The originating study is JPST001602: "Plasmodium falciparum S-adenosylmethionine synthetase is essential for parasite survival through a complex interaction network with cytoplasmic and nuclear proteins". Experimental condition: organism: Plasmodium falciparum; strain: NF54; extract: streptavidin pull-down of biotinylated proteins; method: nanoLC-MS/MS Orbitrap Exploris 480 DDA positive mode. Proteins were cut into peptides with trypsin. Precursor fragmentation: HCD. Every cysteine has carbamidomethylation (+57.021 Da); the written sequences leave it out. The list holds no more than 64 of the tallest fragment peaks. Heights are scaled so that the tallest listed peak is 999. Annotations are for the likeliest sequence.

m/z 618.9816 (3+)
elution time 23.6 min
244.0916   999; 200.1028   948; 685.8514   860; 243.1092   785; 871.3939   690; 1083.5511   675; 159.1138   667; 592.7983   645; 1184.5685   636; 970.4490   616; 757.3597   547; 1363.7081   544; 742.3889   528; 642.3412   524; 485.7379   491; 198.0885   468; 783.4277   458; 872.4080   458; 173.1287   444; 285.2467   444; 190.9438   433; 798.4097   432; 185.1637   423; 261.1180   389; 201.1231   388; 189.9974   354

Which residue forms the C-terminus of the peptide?
Lysine (K)

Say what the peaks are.
757.36: y6 | 871.39: y7 +N | 970.45: y8 +V | 485.74: y8²⁺ | 1083.55: y9 +L | 1184.57: y10 +T | 592.80: y10²⁺ | 642.34: y11²⁺ +V | 685.85: y12²⁺ +S | 742.39: y13²⁺ +I | 244.09: b3 +GDA | 173.13: int IS-CO | 200.10: int AQ | 201.12: int IS

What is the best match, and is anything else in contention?
GDAQISVTLVNHSEQEK
Estimated confidence: secure

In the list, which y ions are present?
y6, y7, y8, y9, y10, y11, y12 and y13.

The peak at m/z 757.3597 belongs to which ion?
m/z 757.3597 corresponds to y6, i.e. the last 6 residues (HSEQEK), charge 1+.

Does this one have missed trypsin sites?
Zero.